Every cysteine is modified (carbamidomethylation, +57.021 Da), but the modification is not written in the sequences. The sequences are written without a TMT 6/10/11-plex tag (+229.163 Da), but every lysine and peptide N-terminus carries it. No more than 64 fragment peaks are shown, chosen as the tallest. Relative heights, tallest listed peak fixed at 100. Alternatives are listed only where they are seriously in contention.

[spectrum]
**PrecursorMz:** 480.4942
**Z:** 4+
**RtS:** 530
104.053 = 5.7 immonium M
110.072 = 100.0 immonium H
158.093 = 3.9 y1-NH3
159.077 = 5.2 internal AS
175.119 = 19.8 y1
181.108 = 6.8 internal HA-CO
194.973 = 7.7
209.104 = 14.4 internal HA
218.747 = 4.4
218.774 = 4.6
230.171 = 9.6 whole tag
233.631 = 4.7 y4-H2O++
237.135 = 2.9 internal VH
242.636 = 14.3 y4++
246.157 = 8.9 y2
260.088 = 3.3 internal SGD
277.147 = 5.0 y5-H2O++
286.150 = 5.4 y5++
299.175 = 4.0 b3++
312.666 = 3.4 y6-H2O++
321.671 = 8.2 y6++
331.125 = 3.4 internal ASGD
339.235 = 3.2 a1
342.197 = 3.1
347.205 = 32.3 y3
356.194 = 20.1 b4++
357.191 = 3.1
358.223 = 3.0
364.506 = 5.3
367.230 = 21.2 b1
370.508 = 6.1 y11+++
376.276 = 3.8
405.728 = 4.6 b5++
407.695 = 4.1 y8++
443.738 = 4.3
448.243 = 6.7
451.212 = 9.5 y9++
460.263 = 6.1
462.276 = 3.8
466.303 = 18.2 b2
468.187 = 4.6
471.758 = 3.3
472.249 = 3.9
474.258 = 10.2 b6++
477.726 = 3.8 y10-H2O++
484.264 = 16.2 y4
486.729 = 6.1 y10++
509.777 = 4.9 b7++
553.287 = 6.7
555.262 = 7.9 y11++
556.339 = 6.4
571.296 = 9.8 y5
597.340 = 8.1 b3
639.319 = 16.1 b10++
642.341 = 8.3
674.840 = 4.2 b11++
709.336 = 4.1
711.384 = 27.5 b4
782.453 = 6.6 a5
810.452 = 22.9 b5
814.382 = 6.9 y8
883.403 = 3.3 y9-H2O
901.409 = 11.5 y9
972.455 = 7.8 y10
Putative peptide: HVMNVHASGDASHTAR
ID confidence: secure, 99%
Modified residues: only the fixed ones | Formula: C76[13C]4H128N27[15N]O25S | Calculated monoisotopic mass: 1917.9431 Da | Precursor error: +2.4 ppm | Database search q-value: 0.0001 | Order not shown by the fragments: G9-D10

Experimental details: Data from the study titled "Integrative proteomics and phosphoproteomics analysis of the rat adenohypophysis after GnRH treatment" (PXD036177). Sample: Rattus norvegicus. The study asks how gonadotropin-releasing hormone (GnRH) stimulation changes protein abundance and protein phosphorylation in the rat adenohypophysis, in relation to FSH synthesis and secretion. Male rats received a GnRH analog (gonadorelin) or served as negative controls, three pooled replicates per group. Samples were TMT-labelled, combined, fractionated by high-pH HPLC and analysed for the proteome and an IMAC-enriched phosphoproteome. The enzyme used for digestion was trypsin. Tandem mass spectra were obtained on Q Exactive HF by means of HCD fragmentation.